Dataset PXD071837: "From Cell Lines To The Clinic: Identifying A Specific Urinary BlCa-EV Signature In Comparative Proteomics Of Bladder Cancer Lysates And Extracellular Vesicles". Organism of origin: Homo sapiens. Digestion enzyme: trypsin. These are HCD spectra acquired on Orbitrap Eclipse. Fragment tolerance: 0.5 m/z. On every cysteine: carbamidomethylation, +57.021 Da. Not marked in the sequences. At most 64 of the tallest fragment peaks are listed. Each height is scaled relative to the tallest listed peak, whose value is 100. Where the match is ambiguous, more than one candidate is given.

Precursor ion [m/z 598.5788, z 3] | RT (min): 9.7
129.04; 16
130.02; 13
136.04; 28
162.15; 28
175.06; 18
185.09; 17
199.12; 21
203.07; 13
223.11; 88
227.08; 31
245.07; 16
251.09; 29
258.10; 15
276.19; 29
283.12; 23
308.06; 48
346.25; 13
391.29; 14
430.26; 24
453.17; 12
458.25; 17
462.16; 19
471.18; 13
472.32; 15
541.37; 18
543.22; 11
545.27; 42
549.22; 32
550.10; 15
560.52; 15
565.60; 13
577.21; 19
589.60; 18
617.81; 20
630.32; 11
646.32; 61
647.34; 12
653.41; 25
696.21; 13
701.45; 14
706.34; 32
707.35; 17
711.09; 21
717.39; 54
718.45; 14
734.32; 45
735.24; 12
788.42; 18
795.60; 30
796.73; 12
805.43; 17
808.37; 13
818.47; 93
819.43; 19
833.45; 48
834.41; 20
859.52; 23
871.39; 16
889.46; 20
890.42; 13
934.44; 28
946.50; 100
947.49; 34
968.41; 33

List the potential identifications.
* EDEDADGKEVEDADEK: firm, 99%

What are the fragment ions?
129.04 -> y1-18; 227.08 -> b2-18; 245.07 -> b2; 258.10 -> y2-18; 276.19 -> y2; 346.25 -> a3; 391.29 -> y3; 462.16 -> y4; 471.18 -> b4-18; 560.52 -> y10^2; 577.21 -> y5; 617.81 -> y11^2; 653.41 -> y12^2; 706.34 -> y6; 707.35 -> y6 13C; 711.09 -> y13^2; 805.43 -> y7; 934.44 -> y8

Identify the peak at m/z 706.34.
At m/z 706.34 the ion is y6, which denotes the last 6 residues (EDADEK), charge 1+.